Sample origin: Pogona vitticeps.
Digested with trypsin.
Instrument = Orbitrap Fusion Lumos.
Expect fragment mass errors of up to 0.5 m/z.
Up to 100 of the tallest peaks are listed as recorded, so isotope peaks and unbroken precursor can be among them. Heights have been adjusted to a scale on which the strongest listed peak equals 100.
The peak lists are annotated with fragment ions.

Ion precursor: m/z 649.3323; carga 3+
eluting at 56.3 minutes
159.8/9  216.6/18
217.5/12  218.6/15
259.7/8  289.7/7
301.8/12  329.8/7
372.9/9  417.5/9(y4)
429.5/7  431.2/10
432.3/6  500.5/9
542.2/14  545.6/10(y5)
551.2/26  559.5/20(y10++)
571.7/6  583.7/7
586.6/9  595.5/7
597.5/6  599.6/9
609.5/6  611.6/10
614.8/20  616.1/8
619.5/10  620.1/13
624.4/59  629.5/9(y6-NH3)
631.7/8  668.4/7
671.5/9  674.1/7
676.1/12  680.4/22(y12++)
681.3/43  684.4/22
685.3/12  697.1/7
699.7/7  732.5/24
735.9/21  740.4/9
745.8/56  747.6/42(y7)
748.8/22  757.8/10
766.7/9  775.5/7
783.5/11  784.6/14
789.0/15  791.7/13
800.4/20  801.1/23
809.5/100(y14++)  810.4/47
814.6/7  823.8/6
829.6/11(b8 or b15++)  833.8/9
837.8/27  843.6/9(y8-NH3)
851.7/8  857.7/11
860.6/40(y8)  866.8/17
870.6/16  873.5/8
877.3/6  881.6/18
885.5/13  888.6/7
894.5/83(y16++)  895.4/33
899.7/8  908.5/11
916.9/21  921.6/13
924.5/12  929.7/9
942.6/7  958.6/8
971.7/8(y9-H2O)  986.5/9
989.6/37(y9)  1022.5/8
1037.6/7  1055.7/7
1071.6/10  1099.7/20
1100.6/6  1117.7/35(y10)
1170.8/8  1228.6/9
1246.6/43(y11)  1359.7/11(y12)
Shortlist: {"SAGLEEIEQELTTKQGGR": "secure"}
Modified residues: none | Calculated mass: 1944.9752 Da | Intensity explained: 30% | Bond coverage: 10 of 17 | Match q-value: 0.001 | Source protein: BCAS3 microtubule associated cell migration factor isoform X1 (BCAS3, A0ABM5ENA6) | Residues: 570-587 | Species: Pogona vitticeps | Measured neutral mass: 1944.975 Da | Residues the ladder does not order: S1-A2, G3-L4, Q15-R18